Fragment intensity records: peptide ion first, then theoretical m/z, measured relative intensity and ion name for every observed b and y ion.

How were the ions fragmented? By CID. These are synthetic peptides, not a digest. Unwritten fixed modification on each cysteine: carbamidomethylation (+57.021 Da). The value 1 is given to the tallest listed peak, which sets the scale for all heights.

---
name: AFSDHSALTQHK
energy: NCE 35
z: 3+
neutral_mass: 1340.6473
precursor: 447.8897
mz_array: [219.113, 313.685, 349.203, 392.719, 415.196, 461.249, 513.278, 518.762, 562.278, 598.278, 626.362, 635.812, 716.300]
intensity_array: [0.100, 0.010, 0.030, 0.020, 0.020, 0.080, 0.040, 0.060, 1.000, 0.030, 0.050, 0.180, 0.020]
ion: ["b2+", "y5++", "y6++", "y7++", "b8++", "y8++", "y4+", "y9++", "y10++", "b11++", "y5+", "y11++", "b7+"]

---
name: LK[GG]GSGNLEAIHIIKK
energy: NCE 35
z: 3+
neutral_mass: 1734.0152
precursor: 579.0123
mz_array: [250.645, 275.208, 319.721, 356.229, 376.263, 388.292, 392.719, 411.782, 413.251, 457.241, 476.303, 492.759, 500.283, 501.376, 532.845, 549.301, 557.304, 617.831, 618.377, 638.435, 661.893, 671.347, 674.373, 690.404, 730.915, 751.519, 784.431, 794.962, 811.473, 822.556, 913.474, 951.599, 984.511, 1097.595, 1234.654]
intensity_array: [0.020, 0.040, 0.030, 0.100, 0.040, 0.060, 0.050, 0.100, 0.070, 0.040, 0.030, 0.100, 0.060, 0.090, 0.080, 0.090, 0.090, 0.150, 0.140, 0.200, 0.110, 0.080, 0.180, 1.000, 0.210, 0.100, 0.070, 0.280, 0.060, 0.130, 0.050, 0.030, 0.050, 0.020, 0.020]
ion: ["b4++", "y2+", "y5++", "b2+", "y6++", "y3+", "b7++", "y7++", "b3+", "b8++", "y8++", "b9++", "b4+", "y4+", "y9++", "b10++", "b5+", "b11++", "y11++", "y5+", "y12++", "b6+", "b12++", "y13++", "b13++", "y6+", "b7+", "b14++", "y14++", "y7+", "b8+", "y8+", "b9+", "b10+", "b11+"]

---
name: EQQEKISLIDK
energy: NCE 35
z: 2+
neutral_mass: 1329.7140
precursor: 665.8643
mz_array: [258.108, 262.140, 375.224, 488.308, 537.314, 575.340, 592.812, 601.343, 688.424, 756.389, 816.519, 945.562, 956.505, 1069.589, 1073.620, 1184.616]
intensity_array: [0.286, 0.571, 0.286, 0.143, 0.286, 1.000, 0.714, 0.571, 0.714, 0.286, 0.714, 0.428, 0.286, 0.428, 0.571, 0.571]
ion: ["b2+", "y2+", "y3+", "y4+", "y9++", "y5+", "b10++", "y10++", "y6+", "b6+", "y7+", "y8+", "b8+", "b9+", "y9+", "b10+"]

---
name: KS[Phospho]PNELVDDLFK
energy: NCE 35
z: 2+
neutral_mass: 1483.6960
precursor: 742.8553
mz_array: [294.181, 296.101, 368.697, 375.165, 393.153, 407.265, 424.699, 425.239, 482.213, 489.761, 507.196, 522.292, 539.726, 546.782, 595.309, 596.268, 636.239, 637.319, 669.802, 678.808, 736.388, 749.323, 848.391, 849.472, 963.418, 978.514, 1078.445, 1092.557, 1189.610, 1191.529, 1338.598, 1356.608]
intensity_array: [0.130, 0.150, 0.150, 0.270, 0.100, 0.300, 0.050, 0.060, 0.420, 0.040, 0.170, 0.500, 0.100, 0.060, 0.460, 0.260, 0.210, 0.380, 0.430, 0.560, 0.150, 0.070, 0.200, 0.350, 0.230, 0.200, 0.130, 0.090, 1.000, 0.110, 0.140, 0.070]
ion: ["y2+", "b2+", "y6++", "b6++", "b3+", "y3+", "b7++", "y7++", "b8++", "y8++", "b4+", "y4+", "b9++", "y9++", "y10++", "b10++", "b5+", "y5+", "b11++", "y11++", "y6+", "b6+", "b7+", "y7+", "b8+", "y8+", "b9+", "y9+", "y10+", "b10+", "b11+", "y11+"]

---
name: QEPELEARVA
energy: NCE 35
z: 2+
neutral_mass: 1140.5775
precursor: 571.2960
mz_array: [189.123, 258.108, 345.224, 416.262, 442.745, 477.238, 507.267, 526.772, 545.304, 658.388, 726.330, 884.484, 953.469]
intensity_array: [0.043, 0.149, 0.106, 0.447, 1.000, 0.192, 0.043, 0.681, 0.426, 0.106, 0.021, 0.489, 0.085]
ion: ["y2+", "b2+", "y3+", "y4+", "y8++", "b8++", "y9++", "b9++", "y5+", "y6+", "b6+", "y8+", "b8+"]

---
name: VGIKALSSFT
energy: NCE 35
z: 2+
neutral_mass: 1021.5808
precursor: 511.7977
mz_array: [157.097, 235.160, 267.134, 270.181, 291.702, 335.218, 354.166, 377.211, 378.734, 398.276, 433.753, 441.198, 452.269, 462.263, 469.313, 554.282, 582.397, 625.319, 669.429, 753.414, 756.461, 866.498, 903.530, 923.520]
intensity_array: [0.020, 0.050, 0.250, 0.050, 0.020, 0.010, 0.070, 0.040, 0.050, 0.350, 0.220, 0.530, 0.440, 0.040, 0.160, 0.070, 0.840, 0.070, 0.260, 0.160, 0.640, 0.080, 1.000, 0.060]
ion: ["b2+", "b5++", "y2+", "b3+", "b6++", "b7++", "y3+", "y7++", "b8++", "b4+", "y8++", "y4+", "b9++", "y9++", "b5+", "y5+", "b6+", "y6+", "b7+", "y7+", "b8+", "y8+", "b9+", "y9+"]

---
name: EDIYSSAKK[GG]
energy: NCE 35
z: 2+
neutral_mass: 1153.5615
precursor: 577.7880
mz_array: [245.077, 261.156, 358.161, 389.251, 399.211, 447.714, 455.753, 460.288, 521.224, 547.320, 608.256, 634.352, 695.288, 766.325, 797.415, 894.420, 910.499]
intensity_array: [0.180, 0.180, 0.280, 0.180, 0.080, 0.010, 0.130, 0.230, 0.380, 0.470, 0.070, 1.000, 0.030, 0.050, 0.800, 0.050, 0.110]
ion: ["b2+", "y1+", "b3+", "y2+", "y6++", "b8++", "y7++", "y3+", "b4+", "y4+", "b5+", "y5+", "b6+", "b7+", "y6+", "b8+", "y7+"]

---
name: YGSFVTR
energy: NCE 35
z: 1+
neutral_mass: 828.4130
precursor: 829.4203
mz_array: [276.167, 308.124, 375.235, 455.193, 522.303, 554.261, 609.336, 655.309, 666.357]
intensity_array: [0.250, 0.455, 0.386, 0.545, 0.659, 1.000, 0.784, 0.318, 0.273]
ion: ["y2+", "b3+", "y3+", "b4+", "y4+", "b5+", "y5+", "b6+", "y6+"]